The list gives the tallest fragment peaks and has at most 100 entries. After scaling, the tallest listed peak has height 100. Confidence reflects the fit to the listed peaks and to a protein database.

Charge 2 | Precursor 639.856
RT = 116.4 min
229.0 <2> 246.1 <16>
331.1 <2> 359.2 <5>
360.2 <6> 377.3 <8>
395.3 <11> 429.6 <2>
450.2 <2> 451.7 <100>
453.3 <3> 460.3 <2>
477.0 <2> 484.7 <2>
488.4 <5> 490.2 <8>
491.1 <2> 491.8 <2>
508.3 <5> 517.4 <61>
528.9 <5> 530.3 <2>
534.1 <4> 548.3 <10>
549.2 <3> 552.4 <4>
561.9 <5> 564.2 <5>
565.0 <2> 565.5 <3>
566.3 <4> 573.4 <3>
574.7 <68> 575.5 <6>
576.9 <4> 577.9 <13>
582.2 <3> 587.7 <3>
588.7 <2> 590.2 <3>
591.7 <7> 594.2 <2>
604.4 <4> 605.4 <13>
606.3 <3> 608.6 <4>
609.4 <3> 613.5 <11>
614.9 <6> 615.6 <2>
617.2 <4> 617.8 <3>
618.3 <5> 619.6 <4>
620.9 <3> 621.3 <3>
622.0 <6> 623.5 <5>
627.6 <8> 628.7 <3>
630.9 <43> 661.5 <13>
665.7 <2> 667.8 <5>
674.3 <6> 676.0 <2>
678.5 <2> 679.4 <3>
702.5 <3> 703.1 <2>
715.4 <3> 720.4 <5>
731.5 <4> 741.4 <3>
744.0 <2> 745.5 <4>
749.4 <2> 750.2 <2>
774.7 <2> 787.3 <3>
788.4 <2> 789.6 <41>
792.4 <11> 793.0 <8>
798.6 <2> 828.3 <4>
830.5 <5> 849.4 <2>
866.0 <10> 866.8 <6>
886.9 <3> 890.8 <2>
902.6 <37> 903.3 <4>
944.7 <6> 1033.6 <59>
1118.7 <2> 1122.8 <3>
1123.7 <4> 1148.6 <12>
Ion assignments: 246.1 [y2 +NL], 377.3 [y3 +M], 618.3 [y5 +QL], 731.5 [y6 +L], 548.3 [b3 +[TMTpro]-GEG], 661.5 [b4 +L], 789.6 [b5 +Q], 902.6 [b6 +L], 1033.6 [b7 +M], 360.2 [y3-NH3], 530.3 [b3-H2O], 630.9 [p-H2O²⁺], 549.2 [b3+i]
Likeliest peptide: [TMTpro]-GEGLQLMNL (confidence 99%)
Modifications: a TMTpro tag on the N-terminus
Molecular formula: C49[13C]7H96N12[15N]2O17S
Theoretical neutral mass: 1277.6974 Da
Explained intensity: 30%
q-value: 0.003
Protein: Beta-catenin-like protein 1 (Ctnnbl1, Q9CWL8)
Organism: Mus musculus
Neutral mass: 1277.697 Da
Order not shown by the fragments: G1-G3, N8-L9

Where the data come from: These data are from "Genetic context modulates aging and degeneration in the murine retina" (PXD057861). This sample is of Mus musculus origin. Conditions of this sample: material: retina; mixed conditions: nine mouse strains at 4, 12 and 18 months, both sexes, plus pooled carrier channel. Protease: trypsin. These are CID spectra acquired on Orbitrap Eclipse. Fragment tolerance: 0.5 m/z.